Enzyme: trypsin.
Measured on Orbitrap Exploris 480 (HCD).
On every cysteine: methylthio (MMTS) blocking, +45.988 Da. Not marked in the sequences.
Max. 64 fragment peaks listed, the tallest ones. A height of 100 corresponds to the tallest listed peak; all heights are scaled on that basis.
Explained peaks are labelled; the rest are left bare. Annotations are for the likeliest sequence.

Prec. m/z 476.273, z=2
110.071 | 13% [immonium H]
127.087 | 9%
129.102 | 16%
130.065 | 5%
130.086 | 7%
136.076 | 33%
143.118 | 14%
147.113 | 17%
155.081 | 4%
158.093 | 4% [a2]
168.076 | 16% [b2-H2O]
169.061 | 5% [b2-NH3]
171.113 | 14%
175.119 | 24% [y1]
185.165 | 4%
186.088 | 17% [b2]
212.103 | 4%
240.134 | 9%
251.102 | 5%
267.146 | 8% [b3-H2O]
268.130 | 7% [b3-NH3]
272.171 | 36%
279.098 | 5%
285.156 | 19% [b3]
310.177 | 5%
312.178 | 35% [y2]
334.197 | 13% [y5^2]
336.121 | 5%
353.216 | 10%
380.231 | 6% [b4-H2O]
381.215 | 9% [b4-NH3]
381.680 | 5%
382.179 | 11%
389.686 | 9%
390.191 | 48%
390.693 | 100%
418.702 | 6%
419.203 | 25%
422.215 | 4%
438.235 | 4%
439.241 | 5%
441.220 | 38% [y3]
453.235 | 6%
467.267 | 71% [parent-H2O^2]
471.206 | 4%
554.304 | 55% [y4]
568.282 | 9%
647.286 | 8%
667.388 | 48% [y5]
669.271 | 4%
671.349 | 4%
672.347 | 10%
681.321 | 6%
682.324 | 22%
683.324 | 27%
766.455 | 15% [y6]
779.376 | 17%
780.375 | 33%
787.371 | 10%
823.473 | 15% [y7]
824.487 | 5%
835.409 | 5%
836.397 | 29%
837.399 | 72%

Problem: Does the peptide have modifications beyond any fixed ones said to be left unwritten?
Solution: No modification to report.

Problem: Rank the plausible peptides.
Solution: QGVLLEHR
Conf.: 99%
Other candidates: nothing close

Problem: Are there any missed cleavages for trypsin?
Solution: No.

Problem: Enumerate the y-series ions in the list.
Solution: y1, y2, y3, y4, y5, y6 and y7.

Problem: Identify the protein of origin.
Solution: Peroxiredoxin-like 2A (Prxl2a, Q6AXX6), residues 192 to 199; number of other genes with the same peptide: 1.

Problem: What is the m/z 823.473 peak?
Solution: The m/z 823.473 peak is y7, meaning the last 7 residues (GVLLEHR), charge 1+.